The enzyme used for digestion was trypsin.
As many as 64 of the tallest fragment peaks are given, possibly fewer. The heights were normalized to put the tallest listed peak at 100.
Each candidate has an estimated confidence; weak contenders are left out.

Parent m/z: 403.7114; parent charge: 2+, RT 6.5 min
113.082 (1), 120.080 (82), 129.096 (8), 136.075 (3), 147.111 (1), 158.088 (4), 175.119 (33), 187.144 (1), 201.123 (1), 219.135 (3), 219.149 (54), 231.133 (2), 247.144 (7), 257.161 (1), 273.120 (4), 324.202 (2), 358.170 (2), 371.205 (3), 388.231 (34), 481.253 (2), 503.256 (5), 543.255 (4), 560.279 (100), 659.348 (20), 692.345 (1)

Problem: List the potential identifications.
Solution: FVGDGGVR (99%)

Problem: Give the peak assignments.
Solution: 560.279 is y6+, 120.080 is imm F, 219.149 is a2+, 388.231 is y4+, 175.119 is y1+, 659.348 is y7+, 247.144 is b2+, 503.256 is y5+, 543.255 is y6-NH3+, 371.205 is y4-NH3+, 257.161 is y2-NH3+

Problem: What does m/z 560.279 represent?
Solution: The identity of the m/z 560.279 peak is y6+: the last 6 residues (GDGGVR), charge 1+.

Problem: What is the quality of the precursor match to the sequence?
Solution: Error 0.0 ppm vs. calculated m/z 403.7114.

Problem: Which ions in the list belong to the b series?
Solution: b2.

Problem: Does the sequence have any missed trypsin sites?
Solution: No site was missed.